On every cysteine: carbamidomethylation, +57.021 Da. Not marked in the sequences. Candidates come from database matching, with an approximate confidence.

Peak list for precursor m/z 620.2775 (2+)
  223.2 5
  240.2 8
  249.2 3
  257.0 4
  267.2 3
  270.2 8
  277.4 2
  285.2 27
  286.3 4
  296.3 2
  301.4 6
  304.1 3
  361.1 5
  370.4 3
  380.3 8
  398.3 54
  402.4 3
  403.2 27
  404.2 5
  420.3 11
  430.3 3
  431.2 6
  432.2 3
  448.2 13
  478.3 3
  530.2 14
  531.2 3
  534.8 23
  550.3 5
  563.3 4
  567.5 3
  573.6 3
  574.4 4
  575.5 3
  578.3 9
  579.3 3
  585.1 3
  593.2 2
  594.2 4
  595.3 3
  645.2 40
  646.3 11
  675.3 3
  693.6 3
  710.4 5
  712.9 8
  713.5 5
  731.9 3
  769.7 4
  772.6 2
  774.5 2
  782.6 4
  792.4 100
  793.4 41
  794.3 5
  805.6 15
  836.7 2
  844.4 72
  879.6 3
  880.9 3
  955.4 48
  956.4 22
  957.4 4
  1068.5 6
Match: GNLYFDCTLH, 98%
Molecular formula: C55H78N14O17S | Monoisotopic mass: 1238.5390 Da | Error: +1.2 ppm | Matched intensity: 55% | Backbone bonds with an ion: 5 of 9 | Measured neutral mass: 1238.540 Da
Annotated peaks: 530.2 (y4), 645.2 (y5), 792.4 (y6), 955.4 (y7), 478.3 (y7^2), 1068.5 (y8), 534.8 (y8^2), 285.2 (b3), 448.2 (b4), 710.4 (b6), 267.2 (b3-18), 430.3 (b4-18), 431.2 (b4-17), 578.3 (b5-17), 420.3 (a4), 531.2 (y4 iso1), 579.3 (b5-17 iso1), 646.3 (y5 iso1), 793.4 (y6 iso1), 956.4 (y7 iso1)

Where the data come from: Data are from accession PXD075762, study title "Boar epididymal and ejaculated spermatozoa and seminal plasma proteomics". The sample material stems from Sus scrofa domesticus. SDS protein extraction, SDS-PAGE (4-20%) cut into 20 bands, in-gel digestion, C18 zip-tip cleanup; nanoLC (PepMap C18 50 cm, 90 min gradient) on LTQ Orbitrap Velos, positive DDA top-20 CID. Sample details: strain: Pietrain; material: ejaculated spermatozoa; health: mature fertile; fraction: gel band 18; extract: SDS extraction, SDS-PAGE in-gel tryptic digest. Digestion enzyme: trypsin. These are CID spectra acquired on LTQ Orbitrap Velos. Fragment tolerance: 0.5 m/z.